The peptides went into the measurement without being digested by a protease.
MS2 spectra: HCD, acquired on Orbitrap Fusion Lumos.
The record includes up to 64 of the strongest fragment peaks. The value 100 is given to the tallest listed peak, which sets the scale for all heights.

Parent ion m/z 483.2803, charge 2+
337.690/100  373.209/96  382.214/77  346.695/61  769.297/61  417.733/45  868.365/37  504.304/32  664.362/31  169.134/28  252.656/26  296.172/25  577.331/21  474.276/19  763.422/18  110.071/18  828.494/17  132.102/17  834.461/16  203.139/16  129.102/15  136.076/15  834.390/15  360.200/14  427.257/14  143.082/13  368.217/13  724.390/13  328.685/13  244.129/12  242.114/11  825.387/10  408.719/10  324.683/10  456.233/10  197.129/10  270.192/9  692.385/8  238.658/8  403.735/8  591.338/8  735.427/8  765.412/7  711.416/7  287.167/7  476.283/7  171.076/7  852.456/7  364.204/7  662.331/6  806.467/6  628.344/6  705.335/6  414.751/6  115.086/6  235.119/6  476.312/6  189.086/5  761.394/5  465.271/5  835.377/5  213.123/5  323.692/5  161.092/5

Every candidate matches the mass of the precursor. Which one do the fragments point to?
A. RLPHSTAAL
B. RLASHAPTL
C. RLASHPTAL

A, that is, RLPHSTAAL.

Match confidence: almost certain, 99%
Assignments: y1 (132.102), y2 (203.139), b2 (270.192), b4 (504.304), b4^2 (252.656), b5 (591.338), b5^2 (296.172), b6 (692.385), b6^2 (346.695), b7 (763.422), b7^2 (382.214), b8 (834.461), b8^2 (417.733), b5-H2O^2 (287.167), b6-H2O^2 (337.690), b7-H2O^2 (373.209), a4 (476.312), a7 (735.427), a8 (806.467), precursor-H2O^2 (474.276), int(AA-CO) (115.086), int(AA) (143.082), int(ST-CO) (161.092), int(ST-H2O) (171.076), int(ST) (189.086), int(PH) (235.119), int(TAA) (244.129), H immonium (110.071)